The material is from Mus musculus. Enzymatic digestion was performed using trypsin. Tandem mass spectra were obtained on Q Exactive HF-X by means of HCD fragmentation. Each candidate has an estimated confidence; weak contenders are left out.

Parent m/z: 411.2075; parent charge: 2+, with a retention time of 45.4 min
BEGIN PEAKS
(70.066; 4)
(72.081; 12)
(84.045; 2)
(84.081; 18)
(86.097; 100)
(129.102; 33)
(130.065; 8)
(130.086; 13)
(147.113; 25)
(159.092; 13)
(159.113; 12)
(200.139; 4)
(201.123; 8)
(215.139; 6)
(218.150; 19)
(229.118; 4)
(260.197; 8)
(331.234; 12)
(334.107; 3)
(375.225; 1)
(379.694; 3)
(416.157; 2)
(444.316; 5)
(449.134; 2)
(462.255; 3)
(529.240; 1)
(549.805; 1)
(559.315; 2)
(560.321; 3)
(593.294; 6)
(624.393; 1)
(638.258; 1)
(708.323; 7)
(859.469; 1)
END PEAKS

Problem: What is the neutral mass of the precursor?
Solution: 820.400 Da, from (m/z − 1.00728) × 2.

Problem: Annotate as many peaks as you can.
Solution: Imm-K-NH3 at 84.081, Imm-L/I at 86.097, y1-H2O at 129.102, y1-NH3 at 130.086, y1 at 147.113, a2 at 201.123, b2 at 229.118, y2 at 260.197, internal-DMS at 334.107, y3 at 375.225, internal-DMSD at 449.134, y4 at 462.255, y5 at 593.294, y6 at 708.323

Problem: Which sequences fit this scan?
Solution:
- LDMSDLK | confident

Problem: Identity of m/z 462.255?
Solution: The ion at m/z 462.255 is y4, corresponding to the last 4 residues (SDLK), charge 1+.

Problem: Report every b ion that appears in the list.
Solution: b2.

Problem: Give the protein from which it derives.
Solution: Stearoyl-CoA desaturase 2 (Scd2, P13011), residues 199 to 205 (not unique: other genes encoding it, 3).